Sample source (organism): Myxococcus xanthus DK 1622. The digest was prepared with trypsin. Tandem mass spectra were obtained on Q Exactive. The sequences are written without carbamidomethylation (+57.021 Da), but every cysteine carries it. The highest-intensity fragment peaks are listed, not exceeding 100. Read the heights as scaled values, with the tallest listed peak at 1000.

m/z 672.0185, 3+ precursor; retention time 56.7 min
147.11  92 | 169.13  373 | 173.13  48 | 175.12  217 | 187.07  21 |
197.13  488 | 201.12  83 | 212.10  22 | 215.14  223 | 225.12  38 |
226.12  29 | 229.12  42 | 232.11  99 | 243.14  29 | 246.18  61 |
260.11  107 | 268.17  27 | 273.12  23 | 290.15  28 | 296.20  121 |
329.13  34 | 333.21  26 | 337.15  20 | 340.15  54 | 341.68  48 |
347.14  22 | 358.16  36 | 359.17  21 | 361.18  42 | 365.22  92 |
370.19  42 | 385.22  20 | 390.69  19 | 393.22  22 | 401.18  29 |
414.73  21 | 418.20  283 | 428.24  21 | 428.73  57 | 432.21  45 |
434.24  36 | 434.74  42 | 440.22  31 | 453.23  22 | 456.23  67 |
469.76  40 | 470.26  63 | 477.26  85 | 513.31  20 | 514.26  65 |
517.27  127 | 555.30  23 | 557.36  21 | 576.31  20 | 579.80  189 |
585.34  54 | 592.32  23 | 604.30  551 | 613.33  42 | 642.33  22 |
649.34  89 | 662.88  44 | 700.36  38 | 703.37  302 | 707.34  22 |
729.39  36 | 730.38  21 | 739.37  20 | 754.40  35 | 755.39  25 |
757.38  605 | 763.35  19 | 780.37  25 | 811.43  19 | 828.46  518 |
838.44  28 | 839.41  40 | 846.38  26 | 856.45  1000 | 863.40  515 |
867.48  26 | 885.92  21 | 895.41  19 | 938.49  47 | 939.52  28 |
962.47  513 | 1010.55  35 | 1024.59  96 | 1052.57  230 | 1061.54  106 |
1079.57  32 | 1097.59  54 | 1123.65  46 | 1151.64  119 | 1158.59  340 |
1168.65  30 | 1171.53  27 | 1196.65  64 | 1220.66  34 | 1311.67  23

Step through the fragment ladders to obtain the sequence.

The precursor appears at m/z 672.0185 with charge 3+; its neutral mass is 2013.034 Da.

y series (read from the C-terminus; start 19.018, water plus a proton):
y1 175.12: +156.10 = R
y2 290.15: +115.03 = D
y3 361.18: +71.03 = A
y4 418.20: +57.02 = G
y5 517.27: +99.07 = V
y6 604.30: +87.03 = S
y7 703.37: +99.07 = V
y8 863.40: +160.03 = C(+57.02)
y9 962.47: +99.07 = V
y10 1061.54: +99.07 = V
y11 1158.59: +97.05 = P
End of the y ladder to MH+: 855.45 = an unresolved gap

b series (read from the N-terminus; start 1.007, a proton):
b? 385.22: +384.21 = an unresolved gap
b? 514.26: +129.04 = E
b? 613.33: +99.07 = V
b? 700.36: +87.03 = S
b? 757.38: +57.02 = G
b? 856.45: +99.07 = V
b? 1052.57: +196.12 = a gap (could be P + V, in either order)
b? 1151.64: +99.07 = V
b? 1311.67: +160.03 = C(+57.02)

That gives (384.21 Da)EVSGVPVVCVSVGADR; these steps do not settle the rest.

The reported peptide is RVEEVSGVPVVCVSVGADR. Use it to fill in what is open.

RVE weighs 384.212, for the gap of 384.21.
Peptide mass: 2013.031 Da (calculated).

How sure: 0.99
Peak labels:
169.13	internal-VP-CO
175.12	y1
187.07	internal-AD
197.13	internal-VP
201.12	internal-VE-CO
229.12	internal-VE
232.11	internal-VC-CO
260.11	internal-VC
273.12	y2-NH3
290.15	y2
296.20	internal-VPV
329.13	internal-CVS-H2O
341.68	b6-H2O^2
347.14	internal-CVS
359.17	internal-VVC
361.18	y3
370.19	b7-H2O^2
385.22	b3
401.18	y4-NH3
418.20	y4
428.73	b8^2
432.21	y8^2
456.23	internal-PVVC
477.26	b9^2
514.26	b4
517.27	y5
555.30	internal-PVVCV
579.80	y11^2
604.30	y6
613.33	b5
642.33	internal-PVVCVS
649.34	y13-NH3^2
700.36	b6
703.37	y7
729.39	a7
739.37	b7-H2O
757.38	b7
828.46	a8
838.44	b8-H2O
846.38	y8-NH3
856.45	b8
863.40	y8
962.47	y9
1052.57	b10
1061.54	y10
1123.65	a11
1151.64	b11
1158.59	y11
1311.67	b12
Probable co-eluting peptide: EIDLENKFENMGAQM(ox)VK/3 at m/z 671.32, with y1 147.11, y2 246.18, b3 358.16, y3 393.22, y5 592.32, y7 780.37